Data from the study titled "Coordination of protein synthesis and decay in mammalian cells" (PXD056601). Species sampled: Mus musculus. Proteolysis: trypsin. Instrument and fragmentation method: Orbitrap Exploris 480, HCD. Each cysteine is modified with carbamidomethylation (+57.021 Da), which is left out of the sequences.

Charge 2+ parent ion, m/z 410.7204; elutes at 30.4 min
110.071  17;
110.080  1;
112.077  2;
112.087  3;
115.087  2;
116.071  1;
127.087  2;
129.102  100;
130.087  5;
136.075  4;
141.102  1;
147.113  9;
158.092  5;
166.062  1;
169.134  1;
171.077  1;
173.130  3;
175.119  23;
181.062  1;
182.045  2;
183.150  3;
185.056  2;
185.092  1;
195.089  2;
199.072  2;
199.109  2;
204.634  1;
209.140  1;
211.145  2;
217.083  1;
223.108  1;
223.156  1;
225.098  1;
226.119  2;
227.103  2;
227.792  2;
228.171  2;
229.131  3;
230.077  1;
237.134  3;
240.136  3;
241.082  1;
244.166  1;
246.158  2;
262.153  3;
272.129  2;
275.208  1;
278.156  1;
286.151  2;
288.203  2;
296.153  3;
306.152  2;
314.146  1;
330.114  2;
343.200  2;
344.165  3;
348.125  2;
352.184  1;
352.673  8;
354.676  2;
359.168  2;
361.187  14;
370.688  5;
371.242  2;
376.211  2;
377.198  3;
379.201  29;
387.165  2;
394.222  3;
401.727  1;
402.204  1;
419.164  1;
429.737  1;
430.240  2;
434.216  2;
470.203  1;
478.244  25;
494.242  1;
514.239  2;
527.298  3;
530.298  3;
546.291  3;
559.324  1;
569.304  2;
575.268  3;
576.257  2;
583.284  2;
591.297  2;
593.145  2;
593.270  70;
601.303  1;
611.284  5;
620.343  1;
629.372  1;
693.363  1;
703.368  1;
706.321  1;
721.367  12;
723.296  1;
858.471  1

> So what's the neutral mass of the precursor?
Subtract 1.00728 from the m/z and multiply the result by 2: 819.426 Da.

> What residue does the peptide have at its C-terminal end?
Arginine (R).

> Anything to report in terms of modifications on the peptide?
No, none.

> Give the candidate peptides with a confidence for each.
VKDTMAR [high]

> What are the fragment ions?
593.270  y5
478.244  y4
175.119  y1
361.187  y6^2
721.367  y6
352.673  y6-NH3^2
158.092  y1-NH3
377.198  y3
229.131  y2-NH3
112.087  immonium R-NH3
211.145  b2-NH3
228.171  b2
348.125  internal DTM
343.200  b3
330.114  internal DTM-H2O
246.158  y2
352.184  y6-H2O^2
402.204  prec-NH3^2

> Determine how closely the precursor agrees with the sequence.
Using the theoretical m/z of 410.7209, one obtains an error of -1.2 ppm.

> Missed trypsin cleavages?
1 skipped, after K2.

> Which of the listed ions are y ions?
y1, y2, y3, y4, y5 and y6.

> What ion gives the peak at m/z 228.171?
Peak at m/z 228.171, assigned b2: the first 2 residues (VK), charge 1+.